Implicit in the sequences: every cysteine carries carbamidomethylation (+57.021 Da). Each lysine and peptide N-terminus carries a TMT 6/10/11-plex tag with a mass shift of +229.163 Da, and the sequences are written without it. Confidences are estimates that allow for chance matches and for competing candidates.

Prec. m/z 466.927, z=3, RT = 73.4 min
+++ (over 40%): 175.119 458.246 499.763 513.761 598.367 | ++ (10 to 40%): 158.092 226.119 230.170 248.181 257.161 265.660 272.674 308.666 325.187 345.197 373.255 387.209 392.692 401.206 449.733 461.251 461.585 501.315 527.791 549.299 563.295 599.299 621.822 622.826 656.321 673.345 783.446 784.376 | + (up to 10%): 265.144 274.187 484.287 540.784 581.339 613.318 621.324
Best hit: DRDGQPQVVR
Chance of being right: 0.99
Modified residues: only the fixed ones; Elemental formula: C55[13C]4H100N19[15N]O19; Calculated monoisotopic mass: 1397.7578 Da; Share of listed intensity explained: 73%; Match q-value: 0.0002
What each peak is: {"158.092": "y1-NH3", "175.119": "y1", "226.119": "internal QP", "230.170": "tag ion", "257.161": "y2-NH3", "274.187": "y2", "308.666": "b3^2+", "325.187": "internal PQV", "345.197": "b1", "373.255": "y3", "392.692": "b5-NH3^2+", "401.206": "b5^2+", "449.733": "b6^2+", "461.251": "parent-NH3^3+", "461.585": "parent-NH3^3+ 13C", "484.287": "y4-NH3", "501.315": "y4", "513.761": "b7^2+", "527.791": "y9^2+", "563.295": "b8^2+", "581.339": "y5-NH3", "598.367": "y5", "599.299": "b3-NH3", "656.321": "b4-NH3", "673.345": "b4", "783.446": "y7", "784.376": "b5-NH3"}

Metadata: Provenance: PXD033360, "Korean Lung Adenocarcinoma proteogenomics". Organism: Homo sapiens. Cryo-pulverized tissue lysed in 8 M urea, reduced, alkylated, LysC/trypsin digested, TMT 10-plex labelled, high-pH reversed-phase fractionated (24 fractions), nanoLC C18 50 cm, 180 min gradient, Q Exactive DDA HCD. Recorded for this sample: material: lung tissue; clinical group: never-smoker lung adenocarcinoma without EGFR or ALK alteration; extract: tryptic peptides, high-pH reversed-phase fraction, global proteome; fraction: 9. Protease used: trypsin. Acquired on Q Exactive with HCD.